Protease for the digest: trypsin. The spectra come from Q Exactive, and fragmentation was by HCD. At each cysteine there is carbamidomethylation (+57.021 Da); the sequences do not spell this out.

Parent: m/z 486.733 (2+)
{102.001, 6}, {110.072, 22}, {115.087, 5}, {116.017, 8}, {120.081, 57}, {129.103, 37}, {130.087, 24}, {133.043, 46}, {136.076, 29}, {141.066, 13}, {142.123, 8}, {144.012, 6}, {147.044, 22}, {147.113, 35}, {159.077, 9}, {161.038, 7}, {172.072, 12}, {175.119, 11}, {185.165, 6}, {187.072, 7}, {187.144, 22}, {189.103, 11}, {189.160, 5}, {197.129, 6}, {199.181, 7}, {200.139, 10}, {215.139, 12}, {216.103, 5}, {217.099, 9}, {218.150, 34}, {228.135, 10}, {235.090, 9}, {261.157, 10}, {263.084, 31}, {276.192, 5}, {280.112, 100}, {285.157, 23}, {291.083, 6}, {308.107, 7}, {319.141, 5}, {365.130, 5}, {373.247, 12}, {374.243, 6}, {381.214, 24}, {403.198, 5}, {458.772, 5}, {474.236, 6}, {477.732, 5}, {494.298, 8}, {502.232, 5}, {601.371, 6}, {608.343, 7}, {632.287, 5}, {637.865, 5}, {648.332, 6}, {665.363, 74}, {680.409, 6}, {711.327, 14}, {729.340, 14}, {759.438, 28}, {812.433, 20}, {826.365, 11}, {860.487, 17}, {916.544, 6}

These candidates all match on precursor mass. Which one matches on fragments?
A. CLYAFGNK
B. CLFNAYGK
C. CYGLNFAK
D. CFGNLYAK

Answer: D

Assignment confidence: 0.99
Ions assigned:
| m/z | ion |
|---|---|
| 147.11 | y1 |
| 218.15 | y2 |
| 381.21 | y3 |
| 494.30 | y4 |
| 608.34 | y5 |
| 665.36 | y6 |
| 812.43 | y7 |
| 308.11 | b2 |
| 365.13 | b3 |
| 826.37 | b7 |
| 129.10 | y1-H2O |
| 130.09 | y1-NH3 |
| 200.14 | y2-H2O |
| 648.33 | y6-NH3 |
| 133.04 | a1 |
| 280.11 | a2 |
| 477.73 | prec-H2O++ |
| 172.07 | internal-GN |
| 228.14 | internal-NL |
| 285.16 | internal-GNL |
| 319.14 | internal-FGN |
| 120.08 | imm(F) |
| 136.08 | imm(Y) |